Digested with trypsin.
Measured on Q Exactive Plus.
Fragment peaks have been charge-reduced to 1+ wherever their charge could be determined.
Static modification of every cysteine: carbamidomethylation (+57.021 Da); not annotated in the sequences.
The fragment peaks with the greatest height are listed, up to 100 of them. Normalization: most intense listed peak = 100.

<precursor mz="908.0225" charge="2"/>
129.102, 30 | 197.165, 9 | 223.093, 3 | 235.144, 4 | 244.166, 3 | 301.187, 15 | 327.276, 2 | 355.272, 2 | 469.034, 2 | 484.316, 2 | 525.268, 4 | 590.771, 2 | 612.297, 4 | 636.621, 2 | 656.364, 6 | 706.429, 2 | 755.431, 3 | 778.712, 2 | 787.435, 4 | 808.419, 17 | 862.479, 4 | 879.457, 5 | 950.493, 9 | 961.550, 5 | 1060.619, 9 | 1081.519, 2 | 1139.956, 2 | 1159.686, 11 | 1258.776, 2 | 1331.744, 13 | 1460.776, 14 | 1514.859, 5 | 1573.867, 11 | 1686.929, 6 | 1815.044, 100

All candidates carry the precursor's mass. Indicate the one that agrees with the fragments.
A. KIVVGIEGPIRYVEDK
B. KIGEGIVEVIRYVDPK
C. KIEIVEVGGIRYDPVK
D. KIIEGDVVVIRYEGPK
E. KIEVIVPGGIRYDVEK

Answer: D

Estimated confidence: almost certain
Interpreted peaks: 129.102 y1-H2O; 244.166 y2; 301.187 y3; 327.276 a3; 355.272 b3; 484.316 b4; 656.364 b6; 755.431 b7; 787.435 y14 2+; 862.479 y7; 961.550 y8; 1060.619 y9; 1159.686 y10; 1331.744 y12; 1460.776 y13; 1514.859 b13; 1573.867 y14; 1815.044 precursor